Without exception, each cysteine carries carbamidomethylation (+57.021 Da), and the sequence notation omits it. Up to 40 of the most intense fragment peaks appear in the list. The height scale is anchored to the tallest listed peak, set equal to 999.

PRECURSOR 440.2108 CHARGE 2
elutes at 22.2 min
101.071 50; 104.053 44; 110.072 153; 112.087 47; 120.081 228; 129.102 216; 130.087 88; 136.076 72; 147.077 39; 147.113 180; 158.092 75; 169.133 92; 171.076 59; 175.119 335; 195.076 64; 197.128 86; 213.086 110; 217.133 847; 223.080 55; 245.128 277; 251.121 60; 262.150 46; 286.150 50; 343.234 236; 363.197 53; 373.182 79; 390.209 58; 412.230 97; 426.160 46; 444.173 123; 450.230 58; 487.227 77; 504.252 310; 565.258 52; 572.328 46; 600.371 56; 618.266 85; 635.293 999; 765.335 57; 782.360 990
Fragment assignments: 175.119 -> y1; 390.209 -> y3; 504.252 -> y4; 635.293 -> y5; 782.360 -> y6; 245.128 -> b2; 158.092 -> y1-NH3; 286.150 -> y2-NH3; 373.182 -> y3-NH3; 487.227 -> y4-NH3; 618.266 -> y5-NH3; 765.335 -> y6-NH3; 217.133 -> a2; 101.071 -> imm Q; 104.053 -> imm M; 112.087 -> imm R-NH3; 120.081 -> imm F
ID: PFMNSQR
Probability correct: 0.99
Modifications: none
Molecular formula: C37H58N12O11S
Theoretical neutral mass: 878.4069 Da
Cleavages seen: 5 of 6
Source protein: Group XIIB secretory phospholipase A2-like protein (PLA2G12B, Q9BX93)
Residues: 176-182
Observed mass: 878.407 Da
Residues whose order the peaks leave open: S5-Q6

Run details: The sample was sourced from Homo sapiens. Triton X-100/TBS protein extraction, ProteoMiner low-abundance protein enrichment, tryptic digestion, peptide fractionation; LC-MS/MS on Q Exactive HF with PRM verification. The sample: material: liver tissue; method: LC-MS/MS, Q Exactive HF. Proteins were digested with trypsin. Method used for fragmentation: HCD.